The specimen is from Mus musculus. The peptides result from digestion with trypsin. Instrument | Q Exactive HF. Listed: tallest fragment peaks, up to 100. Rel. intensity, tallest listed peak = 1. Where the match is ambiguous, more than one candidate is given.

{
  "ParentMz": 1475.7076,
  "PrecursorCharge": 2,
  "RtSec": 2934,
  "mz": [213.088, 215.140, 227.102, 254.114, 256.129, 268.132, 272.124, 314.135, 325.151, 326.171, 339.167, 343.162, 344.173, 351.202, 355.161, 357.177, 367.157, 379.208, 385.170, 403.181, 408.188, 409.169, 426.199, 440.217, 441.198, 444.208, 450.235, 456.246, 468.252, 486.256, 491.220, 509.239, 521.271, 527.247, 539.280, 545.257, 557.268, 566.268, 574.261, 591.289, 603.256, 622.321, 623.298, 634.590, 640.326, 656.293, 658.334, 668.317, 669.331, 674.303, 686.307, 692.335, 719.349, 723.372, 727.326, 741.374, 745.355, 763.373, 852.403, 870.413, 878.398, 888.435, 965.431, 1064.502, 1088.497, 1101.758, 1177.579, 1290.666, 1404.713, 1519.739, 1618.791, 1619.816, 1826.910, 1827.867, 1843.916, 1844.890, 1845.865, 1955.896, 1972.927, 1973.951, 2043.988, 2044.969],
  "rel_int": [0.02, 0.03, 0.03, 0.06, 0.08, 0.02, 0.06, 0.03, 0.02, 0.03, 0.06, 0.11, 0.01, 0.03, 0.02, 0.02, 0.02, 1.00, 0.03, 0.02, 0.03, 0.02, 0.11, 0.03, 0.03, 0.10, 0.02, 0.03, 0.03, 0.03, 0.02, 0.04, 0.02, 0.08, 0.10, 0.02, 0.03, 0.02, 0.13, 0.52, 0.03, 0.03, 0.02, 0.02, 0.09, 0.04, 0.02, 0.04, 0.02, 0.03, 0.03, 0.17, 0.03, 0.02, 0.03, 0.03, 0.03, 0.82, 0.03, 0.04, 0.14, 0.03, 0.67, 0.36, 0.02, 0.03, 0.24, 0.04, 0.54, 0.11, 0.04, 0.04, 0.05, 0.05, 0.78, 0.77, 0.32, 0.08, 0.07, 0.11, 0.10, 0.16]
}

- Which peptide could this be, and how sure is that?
  #1 TISTTATTEAEPEVDNLLVSDATPDGFR - confident, 99%

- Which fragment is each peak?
  y3 379.208
y7 763.373
y17 1844.890
y9 965.431
y13 1404.713
y5 591.289
y10 1064.502
y11 1177.579
y6 692.335
y19 2044.969
y8 878.398
y5-NH3 574.261
y14 1519.739
y18 1973.951
DNL internal 343.162
y17-NH3 1827.867
y17-H2O 1826.910
y15 1618.791
y12 1290.666
DATP internal 385.170
EP internal 227.102
b5-H2O 486.256
DNLL internal 456.246
y7-H2O 745.355
PEV internal 326.171
TPD internal 314.135
b2 215.140
PEVD internal 441.198
b9-H2O 888.435
b7-H2O 658.334
b11-H2O 1088.497
PD internal 213.088
ATTE internal 403.181

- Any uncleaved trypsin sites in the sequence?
  Zero missed sites.